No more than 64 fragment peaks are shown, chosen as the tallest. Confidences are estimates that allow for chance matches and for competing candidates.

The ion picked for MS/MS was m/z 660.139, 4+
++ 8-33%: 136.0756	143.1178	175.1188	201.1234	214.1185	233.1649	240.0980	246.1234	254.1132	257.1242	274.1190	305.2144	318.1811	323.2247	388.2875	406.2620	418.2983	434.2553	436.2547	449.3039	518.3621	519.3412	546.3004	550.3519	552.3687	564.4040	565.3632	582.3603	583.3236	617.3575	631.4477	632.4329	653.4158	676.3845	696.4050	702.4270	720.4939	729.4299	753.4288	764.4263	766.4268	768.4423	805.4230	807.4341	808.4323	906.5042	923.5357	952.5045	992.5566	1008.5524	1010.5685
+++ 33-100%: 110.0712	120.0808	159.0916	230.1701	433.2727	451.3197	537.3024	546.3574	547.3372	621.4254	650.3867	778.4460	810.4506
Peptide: [+304.2071]-TMIQQQGGSIVNVGSIVGLK[+304.2071]
Match probability: 90%
Mods: a TMTpro tag on the N-terminus and a TMTpro tag on K20 | Monoisotopic mass: 2636.5181 Da | Bond coverage: 9 of 19 | Protein's organism: Homo sapiens
Fragment assignments: {"y1": 451.3197, "y2": 564.4040, "y3": 621.4254, "y4": 720.4939, "b1": 406.2620, "b2": 537.3024, "b3": 650.3867, "b4": 778.4460, "b5": 906.5042, "cleaved tag": 305.2144}

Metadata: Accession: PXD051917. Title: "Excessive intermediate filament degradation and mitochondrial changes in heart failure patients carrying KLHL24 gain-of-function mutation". Derived from Homo sapiens. The proteins were cleaved with trypsin. Run on Orbitrap Exploris 480, fragmented with HCD.